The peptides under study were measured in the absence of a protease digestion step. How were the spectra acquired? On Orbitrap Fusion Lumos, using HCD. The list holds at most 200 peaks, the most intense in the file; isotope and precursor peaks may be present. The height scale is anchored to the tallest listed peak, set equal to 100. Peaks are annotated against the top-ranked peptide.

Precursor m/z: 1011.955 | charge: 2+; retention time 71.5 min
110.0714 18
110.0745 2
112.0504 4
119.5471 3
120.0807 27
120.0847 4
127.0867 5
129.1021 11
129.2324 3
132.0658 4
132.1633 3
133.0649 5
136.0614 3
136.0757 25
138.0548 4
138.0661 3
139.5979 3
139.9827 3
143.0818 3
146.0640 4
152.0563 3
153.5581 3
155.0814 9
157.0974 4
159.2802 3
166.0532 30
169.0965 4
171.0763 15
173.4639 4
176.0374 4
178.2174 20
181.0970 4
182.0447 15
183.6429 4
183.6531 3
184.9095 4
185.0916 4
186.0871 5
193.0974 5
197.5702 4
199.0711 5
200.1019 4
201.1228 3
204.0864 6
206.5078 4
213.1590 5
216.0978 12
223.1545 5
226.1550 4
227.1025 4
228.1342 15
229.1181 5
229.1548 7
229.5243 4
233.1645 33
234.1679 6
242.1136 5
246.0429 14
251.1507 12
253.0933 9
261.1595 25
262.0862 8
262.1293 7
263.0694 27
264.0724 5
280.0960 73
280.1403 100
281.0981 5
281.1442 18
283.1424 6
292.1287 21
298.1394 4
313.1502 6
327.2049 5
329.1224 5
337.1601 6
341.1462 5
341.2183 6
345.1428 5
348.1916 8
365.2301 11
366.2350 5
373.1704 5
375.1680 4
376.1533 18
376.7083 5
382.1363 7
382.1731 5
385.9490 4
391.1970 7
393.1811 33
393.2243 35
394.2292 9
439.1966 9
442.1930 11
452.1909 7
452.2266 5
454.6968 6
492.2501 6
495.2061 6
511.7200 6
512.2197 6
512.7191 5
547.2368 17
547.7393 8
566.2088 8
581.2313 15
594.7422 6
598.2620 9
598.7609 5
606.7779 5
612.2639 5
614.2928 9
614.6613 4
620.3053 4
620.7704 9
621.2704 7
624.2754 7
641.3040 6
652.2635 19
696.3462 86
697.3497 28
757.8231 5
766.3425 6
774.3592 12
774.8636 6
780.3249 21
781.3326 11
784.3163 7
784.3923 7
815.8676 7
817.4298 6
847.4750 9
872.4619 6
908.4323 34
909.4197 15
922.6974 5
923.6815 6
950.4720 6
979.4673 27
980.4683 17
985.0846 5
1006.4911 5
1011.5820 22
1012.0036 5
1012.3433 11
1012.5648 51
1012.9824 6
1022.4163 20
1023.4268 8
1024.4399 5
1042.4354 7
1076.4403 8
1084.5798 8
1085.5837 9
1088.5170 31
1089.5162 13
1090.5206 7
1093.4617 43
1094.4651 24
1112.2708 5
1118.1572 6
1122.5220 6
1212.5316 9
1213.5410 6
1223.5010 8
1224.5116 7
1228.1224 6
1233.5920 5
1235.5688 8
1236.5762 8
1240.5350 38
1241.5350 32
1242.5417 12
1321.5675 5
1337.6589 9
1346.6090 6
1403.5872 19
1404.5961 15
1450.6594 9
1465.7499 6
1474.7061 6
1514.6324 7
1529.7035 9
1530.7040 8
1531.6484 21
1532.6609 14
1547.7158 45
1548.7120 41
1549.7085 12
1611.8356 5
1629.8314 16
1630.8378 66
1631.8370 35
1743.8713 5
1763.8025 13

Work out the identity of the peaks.
mz,ion
166.0532,y1
280.0960,y2
393.1811,y3
492.2501,y4
620.3053,y5
200.1019,b2
337.1601,b3
452.1909,b4
581.2313,b5
652.2635,b6
780.3249,b7
454.6968,b8(2+)
1022.4163,b9
511.7200,b9(2+)
1093.4617,b10
547.2368,b10(2+)
1240.5350,b11
620.7704,b11(2+)
1403.5872,b12
1531.6484,b13
766.3425,b13(2+)
815.8676,b14(2+)
216.0978,y2-CH4SO
262.0862,y2-H2O
263.0694,y2-NH3
375.1680,y3-H2O
376.1533,y3-NH3
1076.4403,b10-NH3
1223.5010,b11-NH3
612.2639,b11-NH3(2+)
1514.6324,b13-NH3
757.8231,b13-NH3(2+)
624.2754,a6
1212.5316,a11
327.2049,int VLN
341.2183,int QVL
382.1363,int HDE
382.1731,int AFY
391.1970,int YQV
439.1966,int FYQ
110.0714,imm. H
120.0807,imm. F
136.0757,imm. Y
264.0724,y2-NH3+i
281.0981,y2+i
512.2197,b9(2+)+i
512.7191,b9(2+)+2i
547.7393,b10(2+)+i
621.2704,b11(2+)+i
781.3326,b7+i
1023.4268,b9+i
1094.4651,b10+i
1213.5410,a11+i
1224.5116,b11-NH3+i
1241.5350,b11+i
1242.5417,b11+2i
1404.5961,b12+i
1532.6609,b13+i

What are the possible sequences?
AQHDEAQQNAFYQVLNM(ox), probability 99%

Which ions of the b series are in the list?
b2, b3, b4, b5, b6, b7, b8, b9, b10, b11, b12, b13 and b14.